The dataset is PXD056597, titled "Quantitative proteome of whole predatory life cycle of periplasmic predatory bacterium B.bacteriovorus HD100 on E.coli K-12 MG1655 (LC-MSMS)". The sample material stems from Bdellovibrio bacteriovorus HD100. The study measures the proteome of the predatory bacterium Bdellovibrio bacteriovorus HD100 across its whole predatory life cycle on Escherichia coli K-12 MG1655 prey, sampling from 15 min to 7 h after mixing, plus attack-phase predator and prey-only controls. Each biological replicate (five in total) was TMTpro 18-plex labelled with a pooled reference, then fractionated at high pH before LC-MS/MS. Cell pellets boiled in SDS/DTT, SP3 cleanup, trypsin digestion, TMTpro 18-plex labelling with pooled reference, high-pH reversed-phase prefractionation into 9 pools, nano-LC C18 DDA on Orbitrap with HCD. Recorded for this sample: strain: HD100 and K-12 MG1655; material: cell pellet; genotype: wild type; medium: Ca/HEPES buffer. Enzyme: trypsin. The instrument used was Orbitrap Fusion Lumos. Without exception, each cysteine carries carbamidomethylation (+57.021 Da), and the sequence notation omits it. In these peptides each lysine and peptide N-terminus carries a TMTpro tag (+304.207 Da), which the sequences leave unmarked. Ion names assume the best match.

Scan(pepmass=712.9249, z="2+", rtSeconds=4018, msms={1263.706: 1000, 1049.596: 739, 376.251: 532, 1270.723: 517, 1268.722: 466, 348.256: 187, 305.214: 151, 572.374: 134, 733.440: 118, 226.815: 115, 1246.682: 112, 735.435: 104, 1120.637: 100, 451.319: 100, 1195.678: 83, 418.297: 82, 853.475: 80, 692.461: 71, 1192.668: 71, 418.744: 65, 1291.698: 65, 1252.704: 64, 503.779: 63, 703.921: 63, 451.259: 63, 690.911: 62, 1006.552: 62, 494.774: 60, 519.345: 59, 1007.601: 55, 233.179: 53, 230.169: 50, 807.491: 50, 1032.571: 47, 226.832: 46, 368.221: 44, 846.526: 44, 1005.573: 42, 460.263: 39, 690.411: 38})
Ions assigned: 1049.596 is y9, 376.251 is b1, 348.256 is a1, 305.214 is tag ion, 572.374 is b3, 735.435 is b4, 853.475 is y7, 703.921 is prec-H2O^2+, 1006.552 is b7-H2O, 1032.571 is y9-NH3, 690.411 is y6
Rank 1: APVYTTSLLR
Chance of being right: 0.90
Also possible: none close
Molecular formula: C59[13C]7H110N14[15N]2O18 | Theoretical neutral mass: 1423.8360 Da | Error: -0.5 ppm | Intensity explained: 36% | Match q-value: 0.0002 | Species: Bdellovibrio bacteriovorus | Neutral mass: 1423.835 Da
Further peaks fit a co-eluting peptide: LTVDLQK, charge 2, m/z 712.95; its peaks: 451.319 is y1, 519.345 is b2, 692.461 is y3, 733.440 is b4, 807.491 is y4, 846.526 is b5, 1007.601 is y6